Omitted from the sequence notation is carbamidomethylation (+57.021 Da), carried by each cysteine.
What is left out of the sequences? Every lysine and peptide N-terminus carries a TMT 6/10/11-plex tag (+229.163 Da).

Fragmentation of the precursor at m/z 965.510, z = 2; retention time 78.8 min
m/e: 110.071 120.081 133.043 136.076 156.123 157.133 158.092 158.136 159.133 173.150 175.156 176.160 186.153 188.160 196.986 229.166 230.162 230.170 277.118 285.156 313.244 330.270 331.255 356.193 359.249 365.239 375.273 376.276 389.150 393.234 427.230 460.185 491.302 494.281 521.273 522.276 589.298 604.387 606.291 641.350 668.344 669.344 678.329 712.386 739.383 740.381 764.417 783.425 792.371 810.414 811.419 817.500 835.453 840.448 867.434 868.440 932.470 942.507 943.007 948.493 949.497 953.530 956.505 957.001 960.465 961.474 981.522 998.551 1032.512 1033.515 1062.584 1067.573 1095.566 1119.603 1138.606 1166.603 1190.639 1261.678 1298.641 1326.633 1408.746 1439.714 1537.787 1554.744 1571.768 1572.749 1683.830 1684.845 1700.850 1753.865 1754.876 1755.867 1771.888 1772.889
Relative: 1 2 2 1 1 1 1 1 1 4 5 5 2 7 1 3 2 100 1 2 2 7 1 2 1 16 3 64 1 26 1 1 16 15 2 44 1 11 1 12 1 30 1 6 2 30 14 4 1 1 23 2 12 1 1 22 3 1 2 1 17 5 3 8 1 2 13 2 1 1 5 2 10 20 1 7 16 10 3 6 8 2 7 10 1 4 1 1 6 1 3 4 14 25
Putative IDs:
1) YEFAAGLNACLDK (99%)
Molecular formula: C81[13C]8H138N18[15N]2O25S | Calculated mass: 1929.0072 Da | Share of listed intensity explained: 82% | Backbone bonds with an ion: 12 of 12 | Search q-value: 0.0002 | Measured neutral mass: 1929.005 Da | Order not shown by the fragments: none
What each peak is: 230.170 [intact tag], 376.276 [y1], 522.276 [b2], 740.381 [b4], 669.344 [b3], 393.234 [b1], 811.419 [b5], 868.440 [b6], 1119.603 [y8], 949.497 [y6], 491.302 [y2], 365.239 [a1], 1190.639 [y9], 494.281 [a2], 764.417 [y4], 981.522 [b7], 641.350 [a3], 835.453 [y5], 604.387 [y3], 1554.744 [b12], 1095.566 [b8], 1261.678 [y10], 1408.746 [y11], 957.001 [precursor-NH3²⁺], 1166.603 [b9], 1537.787 [y12], 712.386 [a4], 1326.633 [b10], 1062.584 [y7], 953.530 [a7], 783.425 [a5], 956.505 [precursor-H2O²⁺], 1298.641 [a10], 932.470 [y6-NH3], 1067.573 [a8], 133.043 [imm(C(cam))], 356.193 [internal AGLN], 285.156 [internal GLN], 120.081 [imm(F)], 1439.714 [b11], 136.076 [imm(Y)], 359.249 [y1-NH3], 1138.606 [a9], 389.150 [internal CLD], 277.118 [internal EF], 460.185 [internal ACLD], 840.448 [a6]

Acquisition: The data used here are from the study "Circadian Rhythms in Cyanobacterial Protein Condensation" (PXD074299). Biological source: Synechococcus elongatus PCC 7942 = FACHB-805. The study asks how the circadian clock controls glycogen metabolism in the cyanobacterium Synechococcus elongatus PCC 7942, focusing on rhythmic condensation of glycogen synthase GlgA. Cells collected at dawn and dusk were separated into insoluble pellet and soluble supernatant fractions, and their proteomes were compared by TMT-labelled quantitative proteomics. Sample conditions: strain: PCC 7942; time: dawn; extract: soluble supernatant fraction. Proteolysis: trypsin. Note that the data were acquired on Orbitrap Fusion Lumos with HCD fragmentation.